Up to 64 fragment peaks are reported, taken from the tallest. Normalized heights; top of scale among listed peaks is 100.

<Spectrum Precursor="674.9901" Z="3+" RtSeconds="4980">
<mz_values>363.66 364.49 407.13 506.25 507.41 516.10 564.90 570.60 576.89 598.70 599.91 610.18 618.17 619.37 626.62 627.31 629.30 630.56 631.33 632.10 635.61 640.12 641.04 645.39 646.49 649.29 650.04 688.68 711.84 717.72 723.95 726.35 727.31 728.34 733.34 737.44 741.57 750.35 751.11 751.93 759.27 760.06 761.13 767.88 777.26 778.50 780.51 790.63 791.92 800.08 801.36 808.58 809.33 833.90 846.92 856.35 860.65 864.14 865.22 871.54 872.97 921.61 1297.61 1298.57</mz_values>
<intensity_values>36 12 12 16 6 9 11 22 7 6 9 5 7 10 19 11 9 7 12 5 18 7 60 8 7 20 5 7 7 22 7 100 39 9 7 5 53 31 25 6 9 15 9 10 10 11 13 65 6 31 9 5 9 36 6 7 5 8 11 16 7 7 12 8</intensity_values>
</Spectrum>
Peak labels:
- y6++, 363.66
- b3, 407.13
- b4, 506.25
- b4 M+1, 507.41
- y4, 516.10
- b9++, 570.60
- b10++, 598.70
- y11-H2O++, 619.37
- y5, 629.30
- b11++, 649.29
- y6, 726.35
- y6 M+1, 727.31
- b6-H2O or y13-H2O++, 750.35
- y13++, 759.27
- y14-H2O++, 800.08
- y7-H2O or y14++, 809.33
- y15-H2O++, 864.14
- y15++, 872.97
- b11, 1297.61
- b11 M+1, 1298.57
Match: DYQVYVEKNGTPISSWH
Confidence: confident
Calculated mass: 2021.9483 Da; Precursor error: +0.1 ppm; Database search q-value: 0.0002; Source protein: Inorganic pyrophosphatase (ppa1, P19117); Taxon: Schizosaccharomyces pombe; Measured neutral mass: 2021.948 Da

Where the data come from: Taxonomy: Schizosaccharomyces pombe OY26. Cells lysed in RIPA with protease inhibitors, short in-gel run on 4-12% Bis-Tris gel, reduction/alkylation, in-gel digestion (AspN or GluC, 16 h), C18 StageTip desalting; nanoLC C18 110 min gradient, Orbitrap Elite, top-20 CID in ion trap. Sample conditions: strain: oy26; material: whole cell lysate; extract: in-gel digest with AspN. Proteolytic enzyme: Asp-N. Instrument and fragmentation method: LTQ Orbitrap Elite, CID. Fragments were measured at unit resolution, so match them within 0.5 m/z.